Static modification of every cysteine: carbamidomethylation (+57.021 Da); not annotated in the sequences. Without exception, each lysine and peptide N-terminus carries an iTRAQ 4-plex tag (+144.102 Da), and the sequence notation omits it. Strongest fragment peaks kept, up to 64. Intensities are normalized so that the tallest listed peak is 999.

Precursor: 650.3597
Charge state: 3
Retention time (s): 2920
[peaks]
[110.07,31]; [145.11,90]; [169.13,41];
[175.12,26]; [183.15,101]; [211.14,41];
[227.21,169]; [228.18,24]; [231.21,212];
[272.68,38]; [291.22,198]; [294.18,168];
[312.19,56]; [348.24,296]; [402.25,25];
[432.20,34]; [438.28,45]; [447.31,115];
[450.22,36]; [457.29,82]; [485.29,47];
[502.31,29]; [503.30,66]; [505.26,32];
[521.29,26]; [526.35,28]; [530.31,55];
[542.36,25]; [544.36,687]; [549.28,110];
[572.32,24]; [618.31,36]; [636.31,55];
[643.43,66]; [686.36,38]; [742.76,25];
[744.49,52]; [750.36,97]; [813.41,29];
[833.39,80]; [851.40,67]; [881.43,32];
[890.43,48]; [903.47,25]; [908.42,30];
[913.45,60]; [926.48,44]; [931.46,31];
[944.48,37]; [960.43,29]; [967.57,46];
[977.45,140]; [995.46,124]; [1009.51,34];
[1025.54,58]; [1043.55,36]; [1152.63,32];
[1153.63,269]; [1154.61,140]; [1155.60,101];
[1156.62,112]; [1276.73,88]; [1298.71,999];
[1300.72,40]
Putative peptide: GM(ox)TVSNTGSPITVPVGK, probability 99%
Mods: oxidation on M2
Formula: C78[13C]6H145N21[15N]2O27S
Calculated monoisotopic mass: 1948.0543 Da
Explained intensity: 45%
Source protein: ATP synthase subunit beta (atpD, Q5F4Z0)
Protein positions: 64-80
Species: Neisseria gonorrhoeae
Measured neutral mass: 1948.057 Da
Labelled peaks: 145.11 -> tag ion | 272.68 -> y4^2 | 291.22 -> y1 | 294.18 -> internal PIT-18 | 312.19 -> internal PIT | 348.24 -> y2 | 432.20 -> b3-18 | 447.31 -> y3 | 450.22 -> b3 | 485.29 -> b4-64 | 521.29 -> a4 | 526.35 -> y4-18 | 544.36 -> y4 | 549.28 -> b4 | 572.32 -> b5-64 | 618.31 -> b5-18 | 636.31 -> b5 | 643.43 -> y5 | 686.36 -> b6-64 | 750.36 -> b6 | 833.39 -> b7-18 | 851.40 -> b7 | 908.42 -> b8 | 931.46 -> b9-64 | 977.45 -> b9-18 | 995.46 -> b9

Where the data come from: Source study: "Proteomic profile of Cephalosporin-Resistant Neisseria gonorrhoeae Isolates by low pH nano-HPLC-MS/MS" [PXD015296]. organism=Neisseria gonorrhoeae. Experimental condition: material: cells; medium: GC agar; time: 20 h growth; extract: whole-cell lysate, tryptic peptides; itraq channels: reference strain ATCC 49226 (114) and three cephalosporin-resistant clinical isolates (115, 116, 117). Peptides were generated by digestion with trypsin. Mass spectrometer used: Q Exactive.